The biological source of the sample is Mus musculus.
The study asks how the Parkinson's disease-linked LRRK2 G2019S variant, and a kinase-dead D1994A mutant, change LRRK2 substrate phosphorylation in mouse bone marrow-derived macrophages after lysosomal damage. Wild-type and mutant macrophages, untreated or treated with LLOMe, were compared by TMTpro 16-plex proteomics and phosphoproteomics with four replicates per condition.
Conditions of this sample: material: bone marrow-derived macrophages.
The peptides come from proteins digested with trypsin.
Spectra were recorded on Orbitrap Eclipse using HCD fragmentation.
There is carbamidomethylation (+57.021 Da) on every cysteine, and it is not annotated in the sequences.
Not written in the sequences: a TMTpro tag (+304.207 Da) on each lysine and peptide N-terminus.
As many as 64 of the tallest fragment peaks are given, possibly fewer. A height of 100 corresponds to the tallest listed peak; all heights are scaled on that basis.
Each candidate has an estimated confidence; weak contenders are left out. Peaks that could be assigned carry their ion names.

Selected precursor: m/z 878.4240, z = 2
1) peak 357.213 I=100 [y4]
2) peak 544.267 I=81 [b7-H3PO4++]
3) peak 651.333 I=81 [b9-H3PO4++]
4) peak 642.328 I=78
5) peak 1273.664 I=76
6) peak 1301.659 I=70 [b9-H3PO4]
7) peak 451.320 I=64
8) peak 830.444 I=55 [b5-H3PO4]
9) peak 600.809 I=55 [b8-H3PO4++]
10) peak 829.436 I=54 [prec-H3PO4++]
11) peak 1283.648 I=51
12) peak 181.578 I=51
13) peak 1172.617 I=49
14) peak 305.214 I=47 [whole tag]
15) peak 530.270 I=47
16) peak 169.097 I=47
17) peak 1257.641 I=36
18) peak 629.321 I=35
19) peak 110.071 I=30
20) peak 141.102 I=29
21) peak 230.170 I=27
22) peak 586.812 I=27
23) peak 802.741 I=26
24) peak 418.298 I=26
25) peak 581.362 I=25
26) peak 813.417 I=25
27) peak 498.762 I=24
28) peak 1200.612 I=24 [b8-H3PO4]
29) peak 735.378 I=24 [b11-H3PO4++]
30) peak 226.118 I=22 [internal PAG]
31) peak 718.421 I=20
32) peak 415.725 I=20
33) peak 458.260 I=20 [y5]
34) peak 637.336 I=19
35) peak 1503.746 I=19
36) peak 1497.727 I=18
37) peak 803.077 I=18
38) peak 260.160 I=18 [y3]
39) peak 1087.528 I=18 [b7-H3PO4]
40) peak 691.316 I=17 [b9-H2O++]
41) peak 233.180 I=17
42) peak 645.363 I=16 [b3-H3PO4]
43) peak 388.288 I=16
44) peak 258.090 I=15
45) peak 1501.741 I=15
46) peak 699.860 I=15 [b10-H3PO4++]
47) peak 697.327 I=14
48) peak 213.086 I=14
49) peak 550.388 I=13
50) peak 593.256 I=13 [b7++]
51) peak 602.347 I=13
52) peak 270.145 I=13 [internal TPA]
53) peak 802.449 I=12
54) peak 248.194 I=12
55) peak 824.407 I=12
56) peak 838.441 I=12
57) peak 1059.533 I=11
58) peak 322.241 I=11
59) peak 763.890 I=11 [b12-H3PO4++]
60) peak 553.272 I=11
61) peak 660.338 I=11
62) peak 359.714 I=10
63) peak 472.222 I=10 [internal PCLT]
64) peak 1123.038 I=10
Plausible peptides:
* S[Phospho]RDANPCLTPAGL	99%
Modifications: phosphorylation on S1
Molecular formula: C64[13C]7H120N19[15N]2O26PS
Cleavages seen: 4 of 12
Organism: Mus musculus
Order not fixed by the main ion series: S1-C7, A11-L13